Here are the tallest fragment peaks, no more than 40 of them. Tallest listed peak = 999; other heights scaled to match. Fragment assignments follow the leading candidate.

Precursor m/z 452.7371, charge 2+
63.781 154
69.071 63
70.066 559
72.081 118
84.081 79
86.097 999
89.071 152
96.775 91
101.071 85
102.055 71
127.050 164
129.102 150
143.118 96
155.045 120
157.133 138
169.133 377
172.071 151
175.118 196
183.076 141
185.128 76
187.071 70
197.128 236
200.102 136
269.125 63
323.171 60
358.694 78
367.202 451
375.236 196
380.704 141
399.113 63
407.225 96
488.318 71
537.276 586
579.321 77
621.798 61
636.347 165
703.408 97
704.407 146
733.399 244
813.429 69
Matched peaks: y(1) +R (175.118), y(4) +SFQ (537.276), y(5) +V (636.347), y(6) +P (733.399), y(6)++ (367.202), b(2) +GN (172.071), b(3) +P (269.125), b(2)-NH3 (155.045), imm. P (70.066), imm. V (72.081), imm. Q (101.071)
Interpretation: GNPVSFQR
ID confidence: 95%
Chemical formula: C39H61N13O12
Monoisotopic mass: 903.4563 Da
Error: +3.7 ppm
Backbone bonds with an ion: 4 of 7
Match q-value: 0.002
Neutral mass: 903.460 Da
Specificity: one end was not made by the enzyme

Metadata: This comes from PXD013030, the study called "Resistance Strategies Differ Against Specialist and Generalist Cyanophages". Sample details: organism: Synechococcus; treatment: cyanophage infection. Peptides were generated by digestion with trypsin. Which instrument and fragmentation? Q Exactive and HCD.